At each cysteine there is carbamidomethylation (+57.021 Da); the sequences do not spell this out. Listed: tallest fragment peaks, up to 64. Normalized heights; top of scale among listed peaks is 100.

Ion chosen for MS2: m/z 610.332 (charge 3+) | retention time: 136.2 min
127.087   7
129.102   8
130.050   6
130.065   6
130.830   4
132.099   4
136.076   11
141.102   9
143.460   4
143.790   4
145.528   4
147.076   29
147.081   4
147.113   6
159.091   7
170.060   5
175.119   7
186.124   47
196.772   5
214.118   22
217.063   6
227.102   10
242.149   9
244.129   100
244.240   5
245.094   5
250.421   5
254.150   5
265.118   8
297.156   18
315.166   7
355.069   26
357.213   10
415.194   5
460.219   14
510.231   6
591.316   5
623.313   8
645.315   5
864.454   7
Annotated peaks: y1 = 147.076 | y2 = 244.129 | y3 = 357.213 | b2 = 214.118 | b3 = 315.166 | b5 = 591.316 | y1-NH3 = 130.050 | y2-NH3 = 227.102 | b3-H2O = 297.156 | b4-H2O = 460.219 | a2 = 186.124 | LQ internal = 242.149 | TY internal = 265.118 | Y immonium = 136.076
Top hit: NVTYLPSGQGTLLQLPQ
Chance of being right: 90%
Molecular formula: C82H133N21O26
Monoisotopic mass: 1827.9731 Da
Explained intensity: 64%
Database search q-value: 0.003
Measured neutral mass: 1827.974 Da

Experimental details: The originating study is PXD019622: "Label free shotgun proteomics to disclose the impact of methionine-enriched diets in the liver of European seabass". Species of origin: Dicentrarchus labrax. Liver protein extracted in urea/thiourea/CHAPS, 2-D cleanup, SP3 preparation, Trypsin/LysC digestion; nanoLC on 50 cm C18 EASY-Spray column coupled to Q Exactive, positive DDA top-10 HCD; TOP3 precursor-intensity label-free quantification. Enzyme: trypsin. The instrument used was Q Exactive.